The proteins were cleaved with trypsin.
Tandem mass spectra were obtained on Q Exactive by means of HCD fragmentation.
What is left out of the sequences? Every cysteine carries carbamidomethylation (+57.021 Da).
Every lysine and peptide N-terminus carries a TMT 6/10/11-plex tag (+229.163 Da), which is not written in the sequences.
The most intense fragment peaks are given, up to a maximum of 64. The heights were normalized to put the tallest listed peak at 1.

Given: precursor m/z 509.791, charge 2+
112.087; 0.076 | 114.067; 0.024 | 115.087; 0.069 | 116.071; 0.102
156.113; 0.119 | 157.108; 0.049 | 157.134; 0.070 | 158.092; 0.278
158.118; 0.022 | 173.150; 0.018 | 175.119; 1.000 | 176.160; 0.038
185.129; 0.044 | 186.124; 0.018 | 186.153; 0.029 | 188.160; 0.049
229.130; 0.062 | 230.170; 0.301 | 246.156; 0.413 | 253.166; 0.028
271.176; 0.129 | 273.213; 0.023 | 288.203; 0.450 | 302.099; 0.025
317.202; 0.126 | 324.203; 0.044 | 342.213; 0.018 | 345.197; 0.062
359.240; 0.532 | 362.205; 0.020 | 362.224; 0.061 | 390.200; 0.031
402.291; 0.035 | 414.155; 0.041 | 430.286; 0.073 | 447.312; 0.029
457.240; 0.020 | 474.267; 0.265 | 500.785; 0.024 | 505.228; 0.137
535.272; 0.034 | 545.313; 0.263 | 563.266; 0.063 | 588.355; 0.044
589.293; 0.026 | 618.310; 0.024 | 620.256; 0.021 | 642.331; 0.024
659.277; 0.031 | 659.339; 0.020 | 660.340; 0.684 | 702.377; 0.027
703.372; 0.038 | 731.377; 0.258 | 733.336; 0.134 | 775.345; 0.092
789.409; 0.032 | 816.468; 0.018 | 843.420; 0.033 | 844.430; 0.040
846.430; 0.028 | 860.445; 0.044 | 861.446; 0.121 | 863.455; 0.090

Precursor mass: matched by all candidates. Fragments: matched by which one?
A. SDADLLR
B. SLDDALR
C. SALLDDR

B (SLDDALR).

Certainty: almost certain
Assignments: 112.087 [immonium R-NH3] | 157.108 [y1-H2O] | 157.134 [int. AL-CO] | 158.092 [y1-NH3] | 175.119 [y1] | 185.129 [int. AL] | 230.170 [whole tag] | 271.176 [y2-NH3] | 288.203 [y2] | 302.099 [int. DDA] | 317.202 [b1] | 342.213 [y3-NH3] | 359.240 [y3] | 402.291 [a2] | 430.286 [b2] | 457.240 [y4-NH3] | 474.267 [y4] | 500.785 [precursor-H2O++] | 545.313 [b3] | 589.293 [y5] | 642.331 [b4-H2O] | 660.340 [b4] | 702.377 [y6] | 731.377 [b5]